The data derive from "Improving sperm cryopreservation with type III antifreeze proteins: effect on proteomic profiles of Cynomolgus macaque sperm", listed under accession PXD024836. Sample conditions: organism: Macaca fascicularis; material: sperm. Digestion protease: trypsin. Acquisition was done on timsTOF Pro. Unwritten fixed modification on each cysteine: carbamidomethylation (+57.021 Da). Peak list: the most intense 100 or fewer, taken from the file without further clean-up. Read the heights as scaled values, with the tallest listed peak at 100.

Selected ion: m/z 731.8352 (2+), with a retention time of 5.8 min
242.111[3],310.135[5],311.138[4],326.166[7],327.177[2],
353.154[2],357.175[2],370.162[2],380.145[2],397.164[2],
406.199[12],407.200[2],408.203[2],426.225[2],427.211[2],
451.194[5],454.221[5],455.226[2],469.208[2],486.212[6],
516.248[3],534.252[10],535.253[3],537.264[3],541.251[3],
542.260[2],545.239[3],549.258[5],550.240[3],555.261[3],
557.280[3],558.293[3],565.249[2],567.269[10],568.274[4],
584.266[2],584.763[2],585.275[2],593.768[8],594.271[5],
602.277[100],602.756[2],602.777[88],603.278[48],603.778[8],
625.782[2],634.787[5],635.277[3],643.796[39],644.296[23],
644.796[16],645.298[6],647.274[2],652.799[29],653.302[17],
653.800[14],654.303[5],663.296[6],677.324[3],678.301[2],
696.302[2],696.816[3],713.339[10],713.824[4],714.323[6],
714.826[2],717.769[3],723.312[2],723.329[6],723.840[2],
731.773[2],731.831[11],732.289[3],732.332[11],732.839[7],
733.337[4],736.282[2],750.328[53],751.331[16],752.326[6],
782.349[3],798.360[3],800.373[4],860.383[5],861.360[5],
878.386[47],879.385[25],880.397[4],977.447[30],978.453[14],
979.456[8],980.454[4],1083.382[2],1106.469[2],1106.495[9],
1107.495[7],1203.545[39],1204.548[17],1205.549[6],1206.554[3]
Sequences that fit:
1. ASTPEVQSEQSSGR 99%
Chemical formula: C57H95N19O26; Calculated mass: 1461.6696 Da; Cleavages seen: 9 of 13; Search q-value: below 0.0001; Order not shown by the fragments: A1-S2, S11-R14
Fragment annotation:
* 242.11 = b3-H2O
* 326.17 = internal PEV
* 357.18 = b4
* 406.20 = y4
* 407.20 = y4 M+1
* 427.21 = internal TPEV
* 454.22 = internal PEVQ
* 455.23 = internal PEVQ M+1
* 486.21 = b5
* 516.25 = y5-H2O
* 534.25 = y5
* 535.25 = y5 M+1
* 541.25 = internal PEVQS
* 545.24 = y10-NH3++
* 567.27 = b6-H2O
* 568.27 = b6-H2O M+1
* 585.28 = b6
* 593.77 = y11-NH3++
* 594.27 = y11-NH3++ M+1
* 602.28 = y11++
* 602.78 = y11++ M+1
* 603.28 = y11++ M+2
* 603.78 = y11++ M+3
* 643.80 = y12-H2O++
* 644.30 = y12-H2O++ M+1
* 644.80 = y12-H2O++ M+2
* 645.30 = y12-H2O++ M+3
* 652.80 = y12++
* 653.30 = y12++ M+1
* 653.80 = y12++ M+2
* 654.30 = y12++ M+3
* 663.30 = y6
* 713.34 = b7
* 731.83 = prec++
* 732.33 = prec++ M+1
* 732.84 = prec++ M+2
* 733.34 = prec++ M+3
* 750.33 = y7
* 751.33 = y7 M+1
* 800.37 = b8
* 860.38 = y8-H2O
* 861.36 = y8-NH3
* 878.39 = y8
* 879.39 = y8 M+1
* 977.45 = y9
* 978.45 = y9 M+1
* 979.46 = y9 M+2
* 980.45 = y9 M+3
* 1106.50 = y10
* 1107.50 = y10 M+1
* 1203.55 = y11
* 1204.55 = y11 M+1
* 1205.55 = y11 M+2
* 1206.55 = y11 M+3